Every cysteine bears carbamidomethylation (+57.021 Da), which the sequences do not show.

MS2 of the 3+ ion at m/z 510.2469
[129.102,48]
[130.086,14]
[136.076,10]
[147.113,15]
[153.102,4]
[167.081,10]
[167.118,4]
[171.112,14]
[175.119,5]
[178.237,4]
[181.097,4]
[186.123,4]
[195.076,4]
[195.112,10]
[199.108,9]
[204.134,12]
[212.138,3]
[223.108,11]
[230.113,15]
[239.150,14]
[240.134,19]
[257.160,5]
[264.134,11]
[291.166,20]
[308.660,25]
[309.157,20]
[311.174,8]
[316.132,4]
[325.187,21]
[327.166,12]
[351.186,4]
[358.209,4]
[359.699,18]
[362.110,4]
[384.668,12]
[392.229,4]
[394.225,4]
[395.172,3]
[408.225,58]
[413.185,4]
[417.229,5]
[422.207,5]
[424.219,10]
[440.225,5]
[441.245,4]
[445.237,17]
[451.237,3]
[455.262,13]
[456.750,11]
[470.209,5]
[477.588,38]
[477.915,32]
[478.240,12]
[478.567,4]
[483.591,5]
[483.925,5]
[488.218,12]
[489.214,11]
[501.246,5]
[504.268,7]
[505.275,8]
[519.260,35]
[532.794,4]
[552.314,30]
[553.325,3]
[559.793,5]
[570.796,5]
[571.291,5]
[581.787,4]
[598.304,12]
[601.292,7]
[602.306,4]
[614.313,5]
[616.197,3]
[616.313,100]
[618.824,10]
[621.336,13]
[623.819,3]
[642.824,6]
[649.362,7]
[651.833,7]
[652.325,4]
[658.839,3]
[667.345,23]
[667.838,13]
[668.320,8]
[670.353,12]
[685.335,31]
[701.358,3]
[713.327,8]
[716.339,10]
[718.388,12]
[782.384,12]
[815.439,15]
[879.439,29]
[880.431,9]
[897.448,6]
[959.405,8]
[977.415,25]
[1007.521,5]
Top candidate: PPTQKPPS(ph)PPMSGK (confidence 99%)
Chemical formula: C64H106N17O22PS; Calculated monoisotopic mass: 1527.7157 Da; Precursor error: +2.1 ppm; Intensity explained: 67%; From protein: Abl interactor 2 (Abi2, P62484); Location: 170-183; Measured neutral mass: 1527.719 Da; Stretches of unproven order: T3-Q4, P7-S8
Peak annotations:
147.113 y1+
204.134 y2+
291.166 y3+
422.207 y4+
519.260 y5+
616.313 y6+
308.660 y6++
977.415 y9+
489.214 y9++
716.339 y13++
195.112 b2+
424.219 b4+
552.314 b5+
649.362 b6+
325.187 b6++
129.102 y1-H2O+
130.086 y1-NH3+
186.123 y2-H2O+
501.246 y5-H2O+
598.304 y6-H2O+
685.335 y7-H3PO4+
782.384 y8-H3PO4+
879.439 y9-H3PO4+
959.405 y9-H2O+
440.225 y9-H3PO4++
504.268 y10-H3PO4++
618.824 y12-H3PO4++
667.345 y13-H3PO4++
815.439 b8-H3PO4+
408.225 b8-H3PO4++
456.750 b9-H3PO4++
505.275 b10-H3PO4++
570.796 b11-H3PO4++
614.313 b12-H3PO4++
642.824 b13-H3PO4++
167.118 a2+
477.588 precursor-H3PO4+++
171.112 internal PT-CO
181.097 internal PT-H2O
199.108 internal PT
230.113 internal TQ
257.160 internal QK
309.157 internal PTQ-H2O
316.132 internal PMS
327.166 internal PTQ
358.209 internal TQK
362.110 internal PPS(ph)
413.185 internal PPMS
455.262 internal PTQK
470.209 internal PPMSG

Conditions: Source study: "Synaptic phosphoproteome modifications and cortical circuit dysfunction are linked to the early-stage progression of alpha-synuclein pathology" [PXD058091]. Biological source: Mus musculus. Sample details: strain: C57; material: sensorimotor cortex homogenate; treatment: alpha-synuclein preformed fibrils; time: 3 months post-injection; extract: phosphopeptide enrichment (PolyMAC). Digestion protease: trypsin. Acquisition details: instrument Orbitrap Fusion Lumos, fragmentation HCD.